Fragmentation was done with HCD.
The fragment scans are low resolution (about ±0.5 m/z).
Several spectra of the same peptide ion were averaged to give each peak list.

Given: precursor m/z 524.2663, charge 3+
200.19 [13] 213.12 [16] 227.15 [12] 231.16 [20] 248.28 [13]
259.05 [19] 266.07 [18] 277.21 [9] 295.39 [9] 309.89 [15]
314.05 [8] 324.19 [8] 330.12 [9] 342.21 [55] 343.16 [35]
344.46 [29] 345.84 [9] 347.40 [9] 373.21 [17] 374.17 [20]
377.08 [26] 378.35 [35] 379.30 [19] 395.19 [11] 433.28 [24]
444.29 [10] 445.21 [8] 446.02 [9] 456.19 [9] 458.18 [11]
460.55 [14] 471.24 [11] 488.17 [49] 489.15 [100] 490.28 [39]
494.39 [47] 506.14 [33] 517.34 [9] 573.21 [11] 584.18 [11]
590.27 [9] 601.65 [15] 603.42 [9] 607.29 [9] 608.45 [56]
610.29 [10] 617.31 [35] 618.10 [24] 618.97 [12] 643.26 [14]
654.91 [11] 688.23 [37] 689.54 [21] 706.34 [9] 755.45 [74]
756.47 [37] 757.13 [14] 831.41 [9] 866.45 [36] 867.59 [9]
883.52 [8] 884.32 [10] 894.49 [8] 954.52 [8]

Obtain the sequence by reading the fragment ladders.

Given a precursor m/z of 524.2663 and a charge of 3+, the neutral mass equals 1569.777 Da.

y ladder, starting at 19.018 for water plus a proton, read from the C-terminus:
y? 379.30: +360.28 = unidentified residues
y? 494.39: +115.09 = D
y? 608.45: +114.06 = N
y? 755.45: +147.00 = F
y? 883.52: +128.07 = K/Q
y? 954.52: +71.00 = A
From the final y ion to the whole peptide (MH+): 616.26 = unidentified residues

b series, read from the N-terminus, starting from a proton (1.007):
b2 213.12: +212.11 = a gap that may be D + P, or L/I + V (this step gives no order)
b3 342.21: +129.09 = E
b4 489.15: +146.94 = F
b5 617.31: +128.16 = K/Q
b6 688.23: +70.92 = A

The steps fix <212.11>EF(K/Q)A(K/Q)FND<360.28>, where a mass stands for residues that they leave open.

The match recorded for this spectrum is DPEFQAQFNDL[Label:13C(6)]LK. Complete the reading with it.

212.11 Da is DP, whose residues add up to 212.080.
360.28 Da is L[Label:13C(6)]LK, whose residues add up to 360.283.
The peptide's calculated mass is 1569.777 Da.

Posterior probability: 99%
Annotated peaks: y3 (379.30); y4 (494.39); y5 (608.45); y6 (755.45); y6++ (378.35); y7 (883.52); y8 (954.52); b2 (213.12); b3 (342.21); b4 (489.15); b5 (617.31); b6 (688.23); b3-H2O (324.19); b4-H2O (471.24); b4 M+1 (490.28); y6 M+1 (756.47)